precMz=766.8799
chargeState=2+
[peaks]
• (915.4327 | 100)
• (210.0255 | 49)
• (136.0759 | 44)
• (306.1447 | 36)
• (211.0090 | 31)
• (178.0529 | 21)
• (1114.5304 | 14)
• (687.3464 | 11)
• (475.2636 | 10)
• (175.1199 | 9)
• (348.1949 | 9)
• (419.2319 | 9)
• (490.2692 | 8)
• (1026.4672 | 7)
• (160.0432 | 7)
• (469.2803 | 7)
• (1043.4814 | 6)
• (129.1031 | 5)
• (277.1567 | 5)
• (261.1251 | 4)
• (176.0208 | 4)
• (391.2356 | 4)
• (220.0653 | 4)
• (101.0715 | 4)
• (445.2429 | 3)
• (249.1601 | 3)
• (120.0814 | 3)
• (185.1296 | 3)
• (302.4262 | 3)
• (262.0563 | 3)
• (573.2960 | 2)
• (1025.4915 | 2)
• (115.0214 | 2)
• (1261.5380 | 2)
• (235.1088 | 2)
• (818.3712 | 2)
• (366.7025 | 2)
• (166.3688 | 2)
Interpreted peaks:
* 175.1199 = y1+ +R
* 475.2636 = y4+ +ATQ
* 687.3464 = y6+ +PD
* 818.3712 = y7+ +M
* 915.4327 = y8+ +P
* 1043.4814 = y9+ +Q
* 1114.5304 = y10+ +A
* 306.1447 = b3+ +AAY
* 419.2319 = b4+ +L
* 490.2692 = b5+ +A
* 1025.4915 = y9-H2O+
* 1026.4672 = y9-NH3+
* 391.2356 = a4+
* 185.1296 = int LA
* 235.1088 = int AY
* 249.1601 = int YL-CO
* 277.1567 = int YL
* 348.1949 = int AYL
* 101.0715 = imm. Q
* 136.0759 = imm. Y
What it could be:
1) AAYLAQPMPDATQR - near certain, 99%
Molecular formula: C66H105N19O21S
Theoretical neutral mass: 1531.7453 Da
Precursor mass error: -0.0 ppm
Matched intensity: 65%
Neutral mass: 1531.745 Da

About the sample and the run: Protease for the digest: trypsin. The spectra were recorded on Orbitrap Fusion. The peak lists were processed by MaxQuant, which moves fragments of known charge to their 1+ m/z.